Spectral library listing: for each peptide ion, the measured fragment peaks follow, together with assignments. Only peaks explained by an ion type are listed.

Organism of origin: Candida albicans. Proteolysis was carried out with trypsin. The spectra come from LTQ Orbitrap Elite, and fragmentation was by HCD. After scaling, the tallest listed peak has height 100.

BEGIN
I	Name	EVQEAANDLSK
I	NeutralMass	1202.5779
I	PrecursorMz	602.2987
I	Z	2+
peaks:
101.072 / 60.5 <Q immonium>, 102.056 / 14.6 <a1>, 129.103 / 44.7 <y1-H2O>, 130.087 / 14.4 <y1-NH3>, 147.114 / 28.4 <y1>,
200.141 / 54.9 <internal VQ-CO>, 201.125 / 100.0 <a2>, 211.109 / 36.7 <b2-H2O>, 216.135 / 7.5 <y2-H2O>, 228.136 / 51.8 <internal VQ>,
229.119 / 16.5 <b2>, 230.079 / 7.8 <internal ND>, 230.114 / 6.8 <internal QE-CO>, 234.146 / 34.4 <y2>, 240.099 / 7.4 <internal QE-H2O>,
258.109 / 25.6 <internal QE>, 301.116 / 15.5 <internal AND>, 329.147 / 7.1 <internal QEA>, 339.168 / 40.5 <b3-H2O>, 347.231 / 21.5 <y3>,
357.179 / 26.5 <b3>, 372.153 / 9.6 <internal AAND>, 462.260 / 15.5 <y4>, 468.211 / 12.6 <b4-H2O>, 479.239 / 34.4 <y9-H2O++>,
559.279 / 7.1 <y5-NH3>, 647.340 / 45.1 <y6>, 718.377 / 59.0 <y7>, 829.406 / 8.9 <y8-H2O>, 847.420 / 44.3 <y8>,
958.455 / 22.0 <y9-NH3>, 975.480 / 13.8 <y9>
END
Probability: 0.99